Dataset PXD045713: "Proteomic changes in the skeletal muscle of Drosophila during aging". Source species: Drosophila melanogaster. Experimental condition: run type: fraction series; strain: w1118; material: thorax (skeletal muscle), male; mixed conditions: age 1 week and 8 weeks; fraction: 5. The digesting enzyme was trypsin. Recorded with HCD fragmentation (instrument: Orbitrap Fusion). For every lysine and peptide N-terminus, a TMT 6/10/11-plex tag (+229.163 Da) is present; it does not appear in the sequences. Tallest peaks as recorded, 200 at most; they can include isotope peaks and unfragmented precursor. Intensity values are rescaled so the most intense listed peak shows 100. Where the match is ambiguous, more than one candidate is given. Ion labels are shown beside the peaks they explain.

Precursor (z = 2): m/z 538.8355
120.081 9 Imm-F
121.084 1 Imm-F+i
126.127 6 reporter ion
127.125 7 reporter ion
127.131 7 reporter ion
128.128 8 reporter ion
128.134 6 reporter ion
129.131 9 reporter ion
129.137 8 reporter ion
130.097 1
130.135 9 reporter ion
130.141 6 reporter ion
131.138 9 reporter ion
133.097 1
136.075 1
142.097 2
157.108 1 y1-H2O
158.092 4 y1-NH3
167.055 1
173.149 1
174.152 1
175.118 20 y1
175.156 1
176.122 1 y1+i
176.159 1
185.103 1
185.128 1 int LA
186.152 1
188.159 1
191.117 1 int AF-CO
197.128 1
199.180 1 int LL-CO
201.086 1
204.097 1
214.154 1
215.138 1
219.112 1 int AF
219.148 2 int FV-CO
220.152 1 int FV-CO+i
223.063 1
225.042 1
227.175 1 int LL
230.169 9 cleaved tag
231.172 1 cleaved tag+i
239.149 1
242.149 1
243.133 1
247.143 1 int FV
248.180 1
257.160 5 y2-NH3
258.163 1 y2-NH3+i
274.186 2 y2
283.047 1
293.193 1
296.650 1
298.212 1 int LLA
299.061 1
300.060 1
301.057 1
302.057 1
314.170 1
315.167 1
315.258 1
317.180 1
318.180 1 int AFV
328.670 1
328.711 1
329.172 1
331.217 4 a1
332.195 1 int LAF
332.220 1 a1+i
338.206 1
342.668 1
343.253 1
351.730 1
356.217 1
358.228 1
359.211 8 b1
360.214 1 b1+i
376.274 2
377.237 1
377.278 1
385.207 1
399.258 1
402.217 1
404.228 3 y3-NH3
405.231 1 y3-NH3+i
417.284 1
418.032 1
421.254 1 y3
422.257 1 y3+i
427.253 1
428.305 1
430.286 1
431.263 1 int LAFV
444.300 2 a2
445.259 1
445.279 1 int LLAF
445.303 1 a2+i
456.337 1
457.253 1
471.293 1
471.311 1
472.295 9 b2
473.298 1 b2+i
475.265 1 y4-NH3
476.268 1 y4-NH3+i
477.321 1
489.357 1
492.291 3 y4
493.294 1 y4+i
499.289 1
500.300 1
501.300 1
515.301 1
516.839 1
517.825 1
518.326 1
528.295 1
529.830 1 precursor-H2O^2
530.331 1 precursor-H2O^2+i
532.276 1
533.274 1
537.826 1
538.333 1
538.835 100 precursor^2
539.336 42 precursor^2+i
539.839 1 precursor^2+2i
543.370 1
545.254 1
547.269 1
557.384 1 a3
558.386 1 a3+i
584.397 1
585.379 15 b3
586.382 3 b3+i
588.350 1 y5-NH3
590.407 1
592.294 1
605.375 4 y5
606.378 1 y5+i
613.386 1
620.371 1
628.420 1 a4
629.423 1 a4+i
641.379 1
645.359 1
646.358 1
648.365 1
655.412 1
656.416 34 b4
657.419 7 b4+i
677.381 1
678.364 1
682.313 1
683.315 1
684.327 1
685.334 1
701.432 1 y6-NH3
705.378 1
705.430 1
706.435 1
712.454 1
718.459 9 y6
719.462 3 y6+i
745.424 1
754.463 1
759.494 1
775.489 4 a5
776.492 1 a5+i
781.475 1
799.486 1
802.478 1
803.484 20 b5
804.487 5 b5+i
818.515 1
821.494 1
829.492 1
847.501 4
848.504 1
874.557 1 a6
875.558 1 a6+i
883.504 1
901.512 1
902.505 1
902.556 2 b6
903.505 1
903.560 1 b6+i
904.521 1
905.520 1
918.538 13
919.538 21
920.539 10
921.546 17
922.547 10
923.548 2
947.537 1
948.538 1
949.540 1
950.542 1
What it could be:
#1 ELLAFVR (confidence 80%)
#2 EILAFVR (confidence 20%)